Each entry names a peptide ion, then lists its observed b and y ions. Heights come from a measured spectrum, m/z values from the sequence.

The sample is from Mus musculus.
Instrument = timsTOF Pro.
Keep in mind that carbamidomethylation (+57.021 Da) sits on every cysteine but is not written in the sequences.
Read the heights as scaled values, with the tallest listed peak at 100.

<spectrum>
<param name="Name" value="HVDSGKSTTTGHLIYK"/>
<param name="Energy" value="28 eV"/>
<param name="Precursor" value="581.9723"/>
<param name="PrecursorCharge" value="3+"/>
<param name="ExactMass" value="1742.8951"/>
<data>
<peak mz="310.176" intensity="34" assignment="y2"/>
<peak mz="352.162" intensity="45" assignment="b3"/>
<peak mz="406.698" intensity="39" assignment="b8²⁺"/>
<peak mz="439.194" intensity="38" assignment="b4"/>
<peak mz="457.222" intensity="58" assignment="b9²⁺"/>
<peak mz="496.215" intensity="13" assignment="b5"/>
<peak mz="507.746" intensity="52" assignment="b10²⁺"/>
<peak mz="517.287" intensity="27" assignment="y9²⁺"/>
<peak mz="536.257" intensity="66" assignment="b11²⁺"/>
<peak mz="536.344" intensity="18" assignment="y4"/>
<peak mz="560.803" intensity="41" assignment="y10²⁺"/>
<peak mz="604.786" intensity="100" assignment="b12²⁺"/>
<peak mz="624.310" intensity="21" assignment="b6"/>
<peak mz="661.328" intensity="38" assignment="b13²⁺"/>
<peak mz="673.403" intensity="26" assignment="y5"/>
<peak mz="696.878" intensity="26" assignment="y13²⁺"/>
<peak mz="717.870" intensity="53" assignment="b14²⁺"/>
<peak mz="730.425" intensity="29" assignment="y6"/>
<peak mz="754.391" intensity="31" assignment="y14²⁺"/>
<peak mz="803.925" intensity="27" assignment="y15²⁺"/>
<peak mz="831.472" intensity="29" assignment="y7"/>
<peak mz="932.520" intensity="31" assignment="y8"/>
<peak mz="1033.568" intensity="29" assignment="y9"/>
</data>
</spectrum>

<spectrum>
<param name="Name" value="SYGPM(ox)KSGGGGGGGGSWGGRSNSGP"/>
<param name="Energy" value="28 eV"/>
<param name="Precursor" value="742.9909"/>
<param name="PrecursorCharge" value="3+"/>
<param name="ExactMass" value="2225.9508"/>
<data>
<peak mz="459.215" intensity="60" assignment="y9²⁺"/>
<peak mz="461.199" intensity="29" assignment="y5"/>
<peak mz="502.731" intensity="60" assignment="y10²⁺"/>
<peak mz="526.727" intensity="31" assignment="b12²⁺"/>
<peak mz="552.212" intensity="32" assignment="b5"/>
<peak mz="555.238" intensity="35" assignment="b13²⁺"/>
<peak mz="559.752" intensity="34" assignment="y12²⁺"/>
<peak mz="583.748" intensity="32" assignment="b14²⁺"/>
<peak mz="588.263" intensity="38" assignment="y13²⁺"/>
<peak mz="612.259" intensity="32" assignment="b15²⁺"/>
<peak mz="616.774" intensity="39" assignment="y14²⁺"/>
<peak mz="645.284" intensity="46" assignment="y15²⁺"/>
<peak mz="655.775" intensity="42" assignment="b16²⁺"/>
<peak mz="673.795" intensity="40" assignment="y16²⁺"/>
<peak mz="674.322" intensity="28" assignment="y7"/>
<peak mz="680.307" intensity="47" assignment="b6"/>
<peak mz="702.306" intensity="42" assignment="y17²⁺"/>
<peak mz="730.817" intensity="23" assignment="y18²⁺"/>
<peak mz="731.343" intensity="100" assignment="y8"/>
<peak mz="748.815" intensity="41" assignment="b17²⁺"/>
<peak mz="777.326" intensity="31" assignment="b18²⁺"/>
<peak mz="805.836" intensity="20" assignment="b19²⁺"/>
<peak mz="838.380" intensity="38" assignment="y20²⁺"/>
<peak mz="881.382" intensity="31" assignment="b9"/>
<peak mz="883.887" intensity="57" assignment="b20²⁺"/>
<peak mz="911.898" intensity="29" assignment="y21²⁺"/>
<peak mz="917.422" intensity="30" assignment="y9"/>
<peak mz="927.403" intensity="43" assignment="b21²⁺"/>
<peak mz="938.404" intensity="42" assignment="b10"/>
<peak mz="960.424" intensity="40" assignment="y22²⁺"/>
<peak mz="984.424" intensity="46" assignment="b22²⁺"/>
<peak mz="988.935" intensity="65" assignment="y23²⁺"/>
<peak mz="1004.454" intensity="49" assignment="y10"/>
<peak mz="1027.940" intensity="31" assignment="b23²⁺"/>
<peak mz="1052.447" intensity="18" assignment="b12"/>
<peak mz="1056.451" intensity="79" assignment="b24²⁺"/>
</data>
</spectrum>

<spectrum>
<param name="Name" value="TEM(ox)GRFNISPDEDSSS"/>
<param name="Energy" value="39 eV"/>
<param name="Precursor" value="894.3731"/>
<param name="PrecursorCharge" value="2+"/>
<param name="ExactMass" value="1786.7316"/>
<data>
<peak mz="395.141" intensity="100" assignment="y4"/>
<peak mz="524.183" intensity="34" assignment="y5"/>
<peak mz="591.255" intensity="7" assignment="b5"/>
<peak mz="736.263" intensity="63" assignment="y7"/>
<peak mz="738.324" intensity="40" assignment="b6"/>
<peak mz="823.295" intensity="36" assignment="y8"/>
<peak mz="852.367" intensity="61" assignment="b7"/>
<peak mz="965.451" intensity="52" assignment="b8"/>
<peak mz="1050.422" intensity="19" assignment="y10"/>
<peak mz="1052.483" intensity="66" assignment="b9"/>
</data>
</spectrum>

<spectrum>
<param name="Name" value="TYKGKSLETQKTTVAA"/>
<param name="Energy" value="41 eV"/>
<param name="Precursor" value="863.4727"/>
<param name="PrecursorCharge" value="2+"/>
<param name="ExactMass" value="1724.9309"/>
<data>
<peak mz="393.213" intensity="55" assignment="b3"/>
<peak mz="450.235" intensity="100" assignment="b4"/>
<peak mz="462.256" intensity="70" assignment="y5"/>
<peak mz="590.351" intensity="97" assignment="y6"/>
<peak mz="718.409" intensity="84" assignment="y7"/>
<peak mz="778.446" intensity="46" assignment="b7"/>
<peak mz="819.457" intensity="55" assignment="y8"/>
<peak mz="907.488" intensity="31" assignment="b8"/>
<peak mz="1008.536" intensity="65" assignment="b9"/>
</data>
</spectrum>

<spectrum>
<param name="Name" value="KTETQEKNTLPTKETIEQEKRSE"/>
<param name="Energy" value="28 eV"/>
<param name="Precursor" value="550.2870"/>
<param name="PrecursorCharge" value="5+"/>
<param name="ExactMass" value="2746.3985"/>
<data>
<peak mz="324.669" intensity="19" assignment="y5²⁺"/>
<peak mz="359.174" intensity="18" assignment="b6²⁺"/>
<peak mz="359.193" intensity="25" assignment="b3"/>
<peak mz="388.698" intensity="20" assignment="y6²⁺"/>
<peak mz="391.194" intensity="14" assignment="y3"/>
<peak mz="423.222" intensity="12" assignment="b7²⁺"/>
<peak mz="453.220" intensity="12" assignment="y7²⁺"/>
<peak mz="460.240" intensity="22" assignment="b4"/>
<peak mz="480.243" intensity="26" assignment="b8²⁺"/>
<peak mz="509.762" intensity="15" assignment="y8²⁺"/>
<peak mz="519.289" intensity="53" assignment="y4"/>
<peak mz="530.767" intensity="28" assignment="b9²⁺"/>
<peak mz="560.286" intensity="47" assignment="y9²⁺"/>
<peak mz="587.309" intensity="29" assignment="b10²⁺"/>
<peak mz="588.299" intensity="28" assignment="b5"/>
<peak mz="624.807" intensity="100" assignment="y10²⁺"/>
<peak mz="635.836" intensity="16" assignment="b11²⁺"/>
<peak mz="648.331" intensity="43" assignment="y5"/>
<peak mz="686.359" intensity="14" assignment="b12²⁺"/>
<peak mz="688.854" intensity="47" assignment="y11²⁺"/>
<peak mz="717.341" intensity="15" assignment="b6"/>
<peak mz="739.378" intensity="26" assignment="y12²⁺"/>
<peak mz="750.407" intensity="10" assignment="b13²⁺"/>
<peak mz="776.390" intensity="26" assignment="y6"/>
<peak mz="787.905" intensity="72" assignment="y13²⁺"/>
<peak mz="814.928" intensity="10" assignment="b14²⁺"/>
<peak mz="844.447" intensity="32" assignment="y14²⁺"/>
<peak mz="845.436" intensity="18" assignment="b7"/>
<peak mz="865.452" intensity="14" assignment="b15²⁺"/>
<peak mz="905.432" intensity="30" assignment="y7"/>
<peak mz="921.994" intensity="16" assignment="b16²⁺"/>
<peak mz="951.992" intensity="11" assignment="y16²⁺"/>
<peak mz="959.479" intensity="6" assignment="b8"/>
<peak mz="986.515" intensity="11" assignment="b17²⁺"/>
<peak mz="1016.039" intensity="10" assignment="y17²⁺"/>
<peak mz="1018.516" intensity="4" assignment="y8"/>
<peak mz="1060.527" intensity="4" assignment="b9"/>
</data>
</spectrum>

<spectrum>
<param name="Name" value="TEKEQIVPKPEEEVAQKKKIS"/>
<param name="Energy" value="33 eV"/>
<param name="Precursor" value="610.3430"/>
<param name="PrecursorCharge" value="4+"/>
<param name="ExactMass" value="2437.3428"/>
<data>
<peak mz="347.229" intensity="46" assignment="y3"/>
<peak mz="365.193" intensity="100" assignment="b6²⁺"/>
<peak mz="401.761" intensity="32" assignment="y7²⁺"/>
<peak mz="451.295" intensity="25" assignment="y8²⁺"/>
<peak mz="475.324" intensity="26" assignment="y4"/>
<peak mz="488.235" intensity="37" assignment="b4"/>
<peak mz="515.816" intensity="52" assignment="y9²⁺"/>
<peak mz="580.338" intensity="6" assignment="y10²⁺"/>
<peak mz="603.419" intensity="48" assignment="y5"/>
<peak mz="616.294" intensity="39" assignment="b5"/>
<peak mz="644.859" intensity="34" assignment="y11²⁺"/>
<peak mz="693.385" intensity="65" assignment="y12²⁺"/>
<peak mz="704.870" intensity="37" assignment="b12²⁺"/>
<peak mz="729.378" intensity="66" assignment="b6"/>
<peak mz="731.477" intensity="15" assignment="y6"/>
<peak mz="757.433" intensity="43" assignment="y13²⁺"/>
<peak mz="769.391" intensity="26" assignment="b13²⁺"/>
<peak mz="802.515" intensity="26" assignment="y7"/>
<peak mz="805.959" intensity="57" assignment="y14²⁺"/>
<peak mz="818.925" intensity="41" assignment="b14²⁺"/>
<peak mz="828.446" intensity="35" assignment="b7"/>
<peak mz="854.444" intensity="23" assignment="b15²⁺"/>
<peak mz="855.493" intensity="15" assignment="y15²⁺"/>
<peak mz="901.583" intensity="54" assignment="y8"/>
<peak mz="912.035" intensity="39" assignment="y16²⁺"/>
<peak mz="1030.625" intensity="19" assignment="y9"/>
<peak mz="1053.594" intensity="32" assignment="b9"/>
</data>
</spectrum>

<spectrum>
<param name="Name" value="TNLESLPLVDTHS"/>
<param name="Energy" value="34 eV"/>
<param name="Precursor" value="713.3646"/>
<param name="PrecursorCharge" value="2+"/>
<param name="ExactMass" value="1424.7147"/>
<data>
<peak mz="329.182" intensity="65" assignment="b3"/>
<peak mz="344.156" intensity="36" assignment="y3"/>
<peak mz="458.225" intensity="59" assignment="b4"/>
<peak mz="459.183" intensity="6" assignment="y4"/>
<peak mz="545.257" intensity="46" assignment="b5"/>
<peak mz="558.252" intensity="7" assignment="y5"/>
<peak mz="658.341" intensity="20" assignment="b6"/>
<peak mz="671.336" intensity="46" assignment="y6"/>
<peak mz="768.389" intensity="100" assignment="y7"/>
<peak mz="881.473" intensity="49" assignment="y8"/>
<peak mz="968.505" intensity="34" assignment="y9"/>
<peak mz="1082.573" intensity="22" assignment="b10"/>
<peak mz="1097.547" intensity="19" assignment="y10"/>
</data>
</spectrum>

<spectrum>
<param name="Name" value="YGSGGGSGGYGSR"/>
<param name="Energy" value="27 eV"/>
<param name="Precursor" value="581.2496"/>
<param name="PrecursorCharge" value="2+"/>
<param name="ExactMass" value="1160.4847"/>
<data>
<peak mz="319.172" intensity="81" assignment="y3"/>
<peak mz="623.242" intensity="100" assignment="b8"/>
<peak mz="683.311" intensity="100" assignment="y7"/>
<peak mz="797.354" intensity="57" assignment="y9"/>
<peak mz="854.375" intensity="45" assignment="y10"/>
<peak mz="941.407" intensity="84" assignment="y11"/>
<peak mz="998.429" intensity="88" assignment="y12"/>
</data>
</spectrum>